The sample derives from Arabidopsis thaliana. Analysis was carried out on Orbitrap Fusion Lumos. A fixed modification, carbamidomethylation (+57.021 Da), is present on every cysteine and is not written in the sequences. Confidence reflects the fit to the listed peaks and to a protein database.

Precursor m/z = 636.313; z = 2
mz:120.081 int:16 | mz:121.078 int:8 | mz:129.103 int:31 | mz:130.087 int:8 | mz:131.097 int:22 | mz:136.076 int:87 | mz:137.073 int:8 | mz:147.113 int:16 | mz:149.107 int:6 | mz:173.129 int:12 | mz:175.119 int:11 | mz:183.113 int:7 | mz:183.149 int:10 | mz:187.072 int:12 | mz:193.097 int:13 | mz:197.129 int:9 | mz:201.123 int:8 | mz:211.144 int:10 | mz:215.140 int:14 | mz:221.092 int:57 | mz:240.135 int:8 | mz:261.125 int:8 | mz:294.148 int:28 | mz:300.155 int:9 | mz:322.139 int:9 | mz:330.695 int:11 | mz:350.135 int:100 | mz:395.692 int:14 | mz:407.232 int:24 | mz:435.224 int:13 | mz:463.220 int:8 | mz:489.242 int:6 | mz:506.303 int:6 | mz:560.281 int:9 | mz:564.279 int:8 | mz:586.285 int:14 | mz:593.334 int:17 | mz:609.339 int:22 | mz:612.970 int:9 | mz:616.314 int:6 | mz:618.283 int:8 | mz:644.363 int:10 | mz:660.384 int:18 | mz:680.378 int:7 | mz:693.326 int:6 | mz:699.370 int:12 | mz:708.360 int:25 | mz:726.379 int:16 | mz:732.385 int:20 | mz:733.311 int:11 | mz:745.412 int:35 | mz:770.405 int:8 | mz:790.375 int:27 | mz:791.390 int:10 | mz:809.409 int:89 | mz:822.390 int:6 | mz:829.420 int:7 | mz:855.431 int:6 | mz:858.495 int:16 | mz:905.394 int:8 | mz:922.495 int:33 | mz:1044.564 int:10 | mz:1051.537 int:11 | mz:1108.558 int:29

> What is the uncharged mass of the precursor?
Computed: 1270.611 Da. Method: (m/z − 1.00728) × 2.

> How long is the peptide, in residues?
Residues: 11.

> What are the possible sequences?
YGEITDSVIM[+15.9949]K
How sure: very strong, 99%

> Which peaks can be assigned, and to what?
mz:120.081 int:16 none | mz:121.078 int:8 none | mz:129.103 int:31 y(1)-H2O+ | mz:130.087 int:8 y(1)-NH3+ | mz:131.097 int:22 none | mz:136.076 int:87 immonium Y | mz:137.073 int:8 none | mz:147.113 int:16 y(1)+ | mz:149.107 int:6 none | mz:173.129 int:12 none | mz:175.119 int:11 none | mz:183.113 int:7 none | mz:183.149 int:10 none | mz:187.072 int:12 int(GE) | mz:193.097 int:13 a(2)+ | mz:197.129 int:9 int(IT-H2O) | mz:201.123 int:8 none | mz:211.144 int:10 none | mz:215.140 int:14 int(IT) | mz:221.092 int:57 b(2)+ | mz:240.135 int:8 none | mz:261.125 int:8 int(IM[+15.9949]) | mz:294.148 int:28 y(2)+ | mz:300.155 int:9 int(GEI) | mz:322.139 int:9 a(3)+ | mz:330.695 int:11 none | mz:350.135 int:100 b(3)+ | mz:395.692 int:14 none | mz:407.232 int:24 y(3)+ | mz:435.224 int:13 a(4)+ | mz:463.220 int:8 b(4)+ | mz:489.242 int:6 none | mz:506.303 int:6 y(4)+ | mz:560.281 int:9 none | mz:564.279 int:8 none | mz:586.285 int:14 none | mz:593.334 int:17 y(5)+ | mz:609.339 int:22 none | mz:612.970 int:9 none | mz:616.314 int:6 none | mz:618.283 int:8 none | mz:644.363 int:10 y(6)-CH4SO+ | mz:660.384 int:18 none | mz:680.378 int:7 none | mz:693.326 int:6 none | mz:699.370 int:12 none | mz:708.360 int:25 y(6)+ | mz:726.379 int:16 none | mz:732.385 int:20 none | mz:733.311 int:11 none | mz:745.412 int:35 y(7)-CH4SO+ | mz:770.405 int:8 none | mz:790.375 int:27 none | mz:791.390 int:10 none | mz:809.409 int:89 y(7)+ | mz:822.390 int:6 none | mz:829.420 int:7 none | mz:855.431 int:6 none | mz:858.495 int:16 y(8)-CH4SO+ | mz:905.394 int:8 none | mz:922.495 int:33 y(8)+ | mz:1044.564 int:10 y(10)-CH4SO+ | mz:1051.537 int:11 y(9)+ | mz:1108.558 int:29 y(10)+

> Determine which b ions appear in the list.
b2, b3 and b4.

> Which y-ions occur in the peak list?
y1, y2, y3, y4, y5, y6, y7, y8, y9 and y10.

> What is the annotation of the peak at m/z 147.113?
The ion at m/z 147.113 is y(1)+, corresponding to the last residue (K), charge 1+.

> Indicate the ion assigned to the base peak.
The ion at m/z 350.135 is b(3)+, corresponding to the first 3 residues (YGE), charge 1+.